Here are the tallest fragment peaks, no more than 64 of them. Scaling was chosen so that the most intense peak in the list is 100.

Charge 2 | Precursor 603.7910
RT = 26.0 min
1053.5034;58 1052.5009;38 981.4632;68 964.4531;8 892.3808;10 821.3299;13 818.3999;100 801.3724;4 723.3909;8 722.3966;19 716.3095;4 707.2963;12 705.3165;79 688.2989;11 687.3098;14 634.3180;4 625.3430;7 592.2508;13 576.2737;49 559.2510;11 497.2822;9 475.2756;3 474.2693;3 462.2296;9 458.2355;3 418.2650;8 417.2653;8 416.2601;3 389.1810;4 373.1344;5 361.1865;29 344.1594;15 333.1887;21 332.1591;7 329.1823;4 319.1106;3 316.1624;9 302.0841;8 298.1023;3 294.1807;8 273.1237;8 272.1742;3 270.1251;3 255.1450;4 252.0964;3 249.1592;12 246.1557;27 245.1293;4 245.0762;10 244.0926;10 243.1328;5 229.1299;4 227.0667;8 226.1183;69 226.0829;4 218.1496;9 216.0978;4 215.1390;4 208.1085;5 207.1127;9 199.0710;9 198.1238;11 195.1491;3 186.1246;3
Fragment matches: 246.16 is y2 +AR; 333.19 is y3 +S; 462.23 is y4 +E; 576.27 is y5 +N; 705.32 is y6 +E; 818.40 is y7 +L; 981.46 is y8 +Y; 1052.50 is y9 +A; 226.12 is b3 +GPA; 389.18 is b4 +Y; 229.13 is y2-NH3; 316.16 is y3-NH3; 559.25 is y5-NH3; 687.31 is y6-H2O; 344.16 is y6-H2O 2+; 801.37 is y7-NH3; 208.11 is b3-H2O; 198.12 is a3; 361.19 is a4; 215.14 is int LE-CO; 216.10 is int EN-CO; 226.08 is int EN-H2O; 243.13 is int LE; 244.09 is int EN; 332.16 is int PAY; 373.13 is int ENE
Putative peptide: GPAYLENESAR (confidence 0.99)
Molecular formula: C51H79N15O19 | Monoisotopic mass: 1205.5677 Da | From protein: protein disulfide-isomerase (LMXM_26_0660, E9AY45) | Stretches of unproven order: G1-P2, A10-R11

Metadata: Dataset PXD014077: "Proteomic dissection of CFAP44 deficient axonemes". organism=Leishmania mexicana MHOM/GT/2001/U1103. Recorded for this sample: strain: MHOM/GT/2001/U1103 Cas9 T7; material: flagellar skeletons (axonemes) of promastigotes; genotype: parental (Cas9 T7); extract: detergent- and salt-insoluble flagellar skeleton fraction. Proteins were proteolysed with trypsin. The measurements used Q Exactive as the mass spectrometer and HCD for fragmentation.